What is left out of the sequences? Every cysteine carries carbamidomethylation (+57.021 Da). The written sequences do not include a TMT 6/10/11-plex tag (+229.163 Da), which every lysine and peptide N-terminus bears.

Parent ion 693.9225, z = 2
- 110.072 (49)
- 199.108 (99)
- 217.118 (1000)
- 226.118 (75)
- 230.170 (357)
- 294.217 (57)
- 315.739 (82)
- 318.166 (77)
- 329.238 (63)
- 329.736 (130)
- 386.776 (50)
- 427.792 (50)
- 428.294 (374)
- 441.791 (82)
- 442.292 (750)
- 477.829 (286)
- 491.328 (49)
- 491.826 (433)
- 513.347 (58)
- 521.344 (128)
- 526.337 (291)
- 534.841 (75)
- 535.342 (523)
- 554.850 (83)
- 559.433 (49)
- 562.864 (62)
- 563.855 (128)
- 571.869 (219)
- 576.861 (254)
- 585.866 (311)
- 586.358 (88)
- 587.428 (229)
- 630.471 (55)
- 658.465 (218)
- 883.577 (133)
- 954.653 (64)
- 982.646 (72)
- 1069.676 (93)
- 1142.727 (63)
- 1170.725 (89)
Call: KAPQVSTPT, probability 99%
Modified residues: only the fixed ones; Elemental formula: C56[13C]8H109N13[15N]2O18; Calculated monoisotopic mass: 1385.8284 Da; Explained intensity: 71%; Bonds covered: 6 of 8; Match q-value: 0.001; From protein: Albumin (ALB, P49822); Measured neutral mass: 1385.830 Da; Peptide ends: one end was not made by the enzyme
Annotated peaks:
m/z 199.108: y2-H2O
m/z 217.118: y2
m/z 226.118: int. PQ
m/z 230.170: intact tag
m/z 318.166: y3
m/z 442.292: b4(2+)
m/z 491.826: b5(2+)
m/z 526.337: b6-H2O(2+)
m/z 535.342: b6(2+)
m/z 559.433: a1
m/z 576.861: b7-H2O(2+)
m/z 585.866: b7(2+)
m/z 587.428: b1
m/z 630.471: a2
m/z 658.465: b2
m/z 883.577: b4
m/z 954.653: a5
m/z 982.646: b5
m/z 1069.676: b6
m/z 1142.727: a7
m/z 1170.725: b7

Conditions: The sample derives from Canis lupus familiaris. Recorded for this sample: material: blood plasma. Peptides were produced with trypsin as the protease. Instrument for these spectra: Q Exactive Plus.